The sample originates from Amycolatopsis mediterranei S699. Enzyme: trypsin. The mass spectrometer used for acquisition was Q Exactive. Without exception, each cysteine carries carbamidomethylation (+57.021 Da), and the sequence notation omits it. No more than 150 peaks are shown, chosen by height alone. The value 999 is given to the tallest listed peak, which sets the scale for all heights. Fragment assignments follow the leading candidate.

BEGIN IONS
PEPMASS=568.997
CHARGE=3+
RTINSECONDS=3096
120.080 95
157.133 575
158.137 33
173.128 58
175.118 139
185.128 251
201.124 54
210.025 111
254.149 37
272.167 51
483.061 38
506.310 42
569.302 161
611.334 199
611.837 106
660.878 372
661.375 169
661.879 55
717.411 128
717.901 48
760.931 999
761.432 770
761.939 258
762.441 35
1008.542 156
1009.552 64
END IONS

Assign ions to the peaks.
760.93 y13++, 761.43 y13++ M+1, 157.13 a2+, 660.88 y11++, 761.94 y13++ M+2, 185.13 b2+, 611.33 y10++, 661.38 y11++ M+1, 1008.54 y8+, 175.12 y1+, 717.41 y12++, 611.84 y10++ M+1, 120.08 Imm-F, 1009.55 y8+ M+1, 173.13 int(IS-CO), 661.88 y11++ M+2, 201.12 int(IS), 506.31 y4+, 254.15 b3-H2O+, 762.44 y13++ M+3, 158.14 a2+ M+1

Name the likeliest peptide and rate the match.
AISLVGRPLYEAFIR [99%]

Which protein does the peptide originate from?
UDP-galactopyranose mutase (RAM_01135, A0A9R0NQG3), residues 155 to 169.